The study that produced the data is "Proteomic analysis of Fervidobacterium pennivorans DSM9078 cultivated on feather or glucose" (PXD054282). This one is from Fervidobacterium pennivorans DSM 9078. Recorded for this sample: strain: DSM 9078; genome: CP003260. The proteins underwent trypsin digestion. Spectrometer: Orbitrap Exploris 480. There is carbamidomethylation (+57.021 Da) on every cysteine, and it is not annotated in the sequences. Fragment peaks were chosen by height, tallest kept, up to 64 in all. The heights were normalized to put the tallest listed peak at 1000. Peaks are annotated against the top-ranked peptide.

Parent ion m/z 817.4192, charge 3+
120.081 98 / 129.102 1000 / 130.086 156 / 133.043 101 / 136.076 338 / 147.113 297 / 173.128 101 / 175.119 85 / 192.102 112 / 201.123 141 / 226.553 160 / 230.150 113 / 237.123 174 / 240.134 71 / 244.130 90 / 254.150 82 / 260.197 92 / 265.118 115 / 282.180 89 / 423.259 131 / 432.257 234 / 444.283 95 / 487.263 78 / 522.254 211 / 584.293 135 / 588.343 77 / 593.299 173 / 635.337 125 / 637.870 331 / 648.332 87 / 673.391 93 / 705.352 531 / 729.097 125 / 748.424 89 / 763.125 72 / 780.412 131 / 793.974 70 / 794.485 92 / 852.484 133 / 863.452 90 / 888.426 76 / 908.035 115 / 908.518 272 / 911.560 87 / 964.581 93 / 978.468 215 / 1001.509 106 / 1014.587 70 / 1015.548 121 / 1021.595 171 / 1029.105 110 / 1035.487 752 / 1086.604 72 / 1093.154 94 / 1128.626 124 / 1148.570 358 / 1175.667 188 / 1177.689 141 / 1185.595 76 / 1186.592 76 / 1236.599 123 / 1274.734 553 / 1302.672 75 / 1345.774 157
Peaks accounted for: {"175.119": "y1", "432.257": "y4", "648.332": "y6", "705.352": "y7", "978.468": "y9", "1035.487": "y10", "1148.570": "y11", "201.123": "b2", "888.426": "b8", "1001.509": "b9", "1302.672": "b12", "1185.595": "b11-H2O", "593.299": "b11-H2O 2+", "173.128": "a2", "133.043": "imm C(cam)", "1186.592": "b11-H2O M+1"}
Best candidate: ISDCIKNGITTVIGCLGTDGVTR
Estimated confidence: 90%
Formula: C101H176N30O36S2; Calculated monoisotopic mass: 2449.2305 Da; Matched intensity: 30%; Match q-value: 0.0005; From protein: Isoaspartyl dipeptidase (Ferpe_1634, H9UDV0); Location: 81-103; Taxon: Fervidobacterium pennivorans; Precursor neutral mass: 2449.236 Da